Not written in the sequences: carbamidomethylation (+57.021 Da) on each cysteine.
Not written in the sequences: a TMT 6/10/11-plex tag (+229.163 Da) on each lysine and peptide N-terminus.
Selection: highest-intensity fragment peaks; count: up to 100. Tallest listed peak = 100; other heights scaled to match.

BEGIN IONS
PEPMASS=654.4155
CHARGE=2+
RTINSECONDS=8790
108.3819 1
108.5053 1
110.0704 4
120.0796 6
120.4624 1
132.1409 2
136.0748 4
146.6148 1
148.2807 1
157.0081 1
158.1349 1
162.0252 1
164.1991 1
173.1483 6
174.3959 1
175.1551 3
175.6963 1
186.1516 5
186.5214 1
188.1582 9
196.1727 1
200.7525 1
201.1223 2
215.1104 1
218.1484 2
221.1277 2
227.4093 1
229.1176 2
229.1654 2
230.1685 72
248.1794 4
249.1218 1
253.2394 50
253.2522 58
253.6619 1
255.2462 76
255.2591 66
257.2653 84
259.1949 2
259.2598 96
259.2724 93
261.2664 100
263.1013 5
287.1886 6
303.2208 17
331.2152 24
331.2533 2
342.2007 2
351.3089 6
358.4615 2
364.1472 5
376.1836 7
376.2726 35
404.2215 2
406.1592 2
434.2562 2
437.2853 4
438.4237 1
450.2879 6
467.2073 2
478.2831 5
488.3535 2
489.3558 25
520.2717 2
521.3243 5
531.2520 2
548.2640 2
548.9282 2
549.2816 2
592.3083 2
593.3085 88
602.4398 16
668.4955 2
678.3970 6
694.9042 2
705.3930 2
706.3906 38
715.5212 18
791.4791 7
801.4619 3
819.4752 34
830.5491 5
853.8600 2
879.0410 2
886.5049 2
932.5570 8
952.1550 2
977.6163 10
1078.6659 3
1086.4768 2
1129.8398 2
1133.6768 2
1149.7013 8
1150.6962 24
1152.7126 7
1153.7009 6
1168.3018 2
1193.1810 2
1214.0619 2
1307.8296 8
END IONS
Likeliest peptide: TFDLLIK (prob. 70%) / TFDIIIK (prob. 25%)
Fragment ions for the first candidate: b3 (593.31); cleaved tag (230.17); b4 (706.39); y1 (376.27); b5 (819.48); y2 (489.36); b1 (331.22); y4 (715.52); a1 (303.22); y3 (602.44); y6 (977.62); prec (1307.83); b6 (932.56); internal FDL (376.18); a5 (791.48); immonium F (120.08); a4 (678.40); a2 (450.29); b2 (478.28); y5 (830.55); b5-H2O (801.46); internal DLL (342.20)

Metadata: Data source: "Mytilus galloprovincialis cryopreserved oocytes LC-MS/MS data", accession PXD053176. Biological source: Mytilus galloprovincialis. Experimental condition: material: oocytes; multiplexed conditions: seawater control, DMSO 1.5 M, ethylene glycol 1.5 M, each cryoprotectant with flash freezing or monitored slow freezing; fraction: 7. The protein sample was treated with trypsin for digestion. What were the spectra measured on? LTQ Orbitrap Elite.